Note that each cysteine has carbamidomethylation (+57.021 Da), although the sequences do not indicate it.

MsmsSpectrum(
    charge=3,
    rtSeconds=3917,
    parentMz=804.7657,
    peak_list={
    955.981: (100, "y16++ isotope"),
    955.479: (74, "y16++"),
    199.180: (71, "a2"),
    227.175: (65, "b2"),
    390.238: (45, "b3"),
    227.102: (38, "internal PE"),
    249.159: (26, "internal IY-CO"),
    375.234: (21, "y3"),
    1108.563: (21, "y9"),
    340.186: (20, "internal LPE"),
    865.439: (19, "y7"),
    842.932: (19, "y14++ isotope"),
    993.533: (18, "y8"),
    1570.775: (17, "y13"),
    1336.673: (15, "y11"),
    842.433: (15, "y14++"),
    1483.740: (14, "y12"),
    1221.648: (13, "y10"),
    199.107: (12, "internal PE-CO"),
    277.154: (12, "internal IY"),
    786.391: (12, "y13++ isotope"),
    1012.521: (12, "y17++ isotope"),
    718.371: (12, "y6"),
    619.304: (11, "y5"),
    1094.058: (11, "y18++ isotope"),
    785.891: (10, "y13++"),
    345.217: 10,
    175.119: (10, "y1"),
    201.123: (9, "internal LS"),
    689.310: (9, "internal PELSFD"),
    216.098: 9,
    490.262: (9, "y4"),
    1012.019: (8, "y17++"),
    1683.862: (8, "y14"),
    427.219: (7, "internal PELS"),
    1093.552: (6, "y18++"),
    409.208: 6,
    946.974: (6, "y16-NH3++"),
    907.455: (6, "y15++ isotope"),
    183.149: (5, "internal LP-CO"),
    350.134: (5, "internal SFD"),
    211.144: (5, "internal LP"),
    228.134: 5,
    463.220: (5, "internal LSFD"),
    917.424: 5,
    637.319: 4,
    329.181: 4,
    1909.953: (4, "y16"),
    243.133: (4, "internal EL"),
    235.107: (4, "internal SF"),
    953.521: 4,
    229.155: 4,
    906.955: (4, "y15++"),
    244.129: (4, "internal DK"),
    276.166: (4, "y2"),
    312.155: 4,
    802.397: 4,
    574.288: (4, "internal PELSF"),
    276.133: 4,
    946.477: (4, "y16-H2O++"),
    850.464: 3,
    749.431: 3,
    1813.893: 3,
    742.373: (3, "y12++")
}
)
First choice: LIYLPELSFDIDKFVEDVTR (0.99)
Precursor mass error: +5.3 ppm; Bonds covered: 18 of 19; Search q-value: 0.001; Protein: Pyrophosphate--fructose 6-phosphate 1-phosphotransferase (pfp, A3DCA6); Location: 212-231; Termini: one end was not made by the enzyme; Order not fixed by the main ion series: none

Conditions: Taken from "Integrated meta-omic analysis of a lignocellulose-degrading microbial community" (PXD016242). Experimental condition: organism: SEM1b microbial consortium (Ruminiclostridium thermocellum, Coprothermobacter proteolyticus, Methanothermobacter thermautotrophicus and others); material: cells from culture; medium: spruce cellulose medium; time: 18 h. Proteolysis was carried out with trypsin. MS2 spectra: HCD, acquired on Q Exactive.